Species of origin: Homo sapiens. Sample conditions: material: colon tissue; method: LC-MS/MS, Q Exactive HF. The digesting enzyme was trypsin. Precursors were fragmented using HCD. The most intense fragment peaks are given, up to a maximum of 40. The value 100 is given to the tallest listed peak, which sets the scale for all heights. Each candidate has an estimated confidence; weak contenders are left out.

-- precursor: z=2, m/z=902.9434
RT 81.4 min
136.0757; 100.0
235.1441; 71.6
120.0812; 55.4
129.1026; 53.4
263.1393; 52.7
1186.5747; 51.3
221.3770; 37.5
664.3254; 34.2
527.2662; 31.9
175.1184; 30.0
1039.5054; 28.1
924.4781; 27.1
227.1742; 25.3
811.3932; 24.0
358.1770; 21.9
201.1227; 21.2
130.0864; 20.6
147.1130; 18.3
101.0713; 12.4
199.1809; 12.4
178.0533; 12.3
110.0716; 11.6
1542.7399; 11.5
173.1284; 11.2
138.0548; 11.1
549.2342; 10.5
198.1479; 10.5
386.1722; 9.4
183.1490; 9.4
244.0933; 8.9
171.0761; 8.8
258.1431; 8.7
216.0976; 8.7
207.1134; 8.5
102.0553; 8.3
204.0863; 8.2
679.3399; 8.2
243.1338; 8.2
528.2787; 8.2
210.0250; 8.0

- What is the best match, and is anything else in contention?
  VYADGIFDLFHSGHAR
Certainty: 99%
Close rivals: n/a

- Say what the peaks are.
  110.07 imm(H); 120.08 imm(F); 136.08 imm(Y); 175.12 y1; 235.14 a2; 244.09 int(ADG); 263.14 b2; 527.27 y5; 664.33 y6; 811.39 y7; 924.48 y8; 1039.51 y9; 1186.57 y10; 1542.74 y14

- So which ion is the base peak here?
  Ion imm(Y) is the peak at m/z 136.0757: the immonium ion of tyrosine.

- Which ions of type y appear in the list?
  y1, y5, y6, y7, y8, y9, y10 and y14.

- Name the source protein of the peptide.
  Choline-phosphate cytidylyltransferase A (PCYT1A, P49585), residues 79 to 94; the same sequence is also encoded elsewhere (other genes: 1).

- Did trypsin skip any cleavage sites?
  No.